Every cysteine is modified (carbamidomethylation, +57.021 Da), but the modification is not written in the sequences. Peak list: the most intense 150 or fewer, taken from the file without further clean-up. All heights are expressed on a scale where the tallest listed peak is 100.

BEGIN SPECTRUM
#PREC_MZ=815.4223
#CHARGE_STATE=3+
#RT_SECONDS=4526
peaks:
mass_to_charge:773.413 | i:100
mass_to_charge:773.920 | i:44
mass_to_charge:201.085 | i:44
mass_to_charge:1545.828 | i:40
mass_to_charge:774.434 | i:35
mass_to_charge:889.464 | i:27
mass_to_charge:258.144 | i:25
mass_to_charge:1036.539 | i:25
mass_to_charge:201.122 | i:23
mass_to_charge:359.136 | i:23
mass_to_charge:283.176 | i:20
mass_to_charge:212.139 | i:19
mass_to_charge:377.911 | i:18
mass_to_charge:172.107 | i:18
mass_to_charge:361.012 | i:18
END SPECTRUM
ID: EAIQDGWVPGKNLFDVTEAVQK 60%
Precursor neutral mass: 2443.245 Da
Peak annotations: 201.085 is b2 | 201.122 is internal VT | 258.144 is y2-NH3 | 283.176 is internal PGK | 359.136 is internal DGW | 773.413 is y14^2 | 773.920 is y14^2+i | 774.434 is y7 | 889.464 is y8 | 1036.539 is y9 | 1545.828 is y14

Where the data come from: The material is from Aspergillus brasiliensis CBS 101740. Proteins briefly migrated in SDS-PAGE, excised as a single band, cysteines alkylated, trypsin digested; label-free LC-MS/MS on a Q Exactive HF. Sample conditions: strain: CBS 101740; material: conidia; treatment: pulsed light; dose: 1.24 J/cm2. The enzyme used for digestion was trypsin. Run on Q Exactive HF.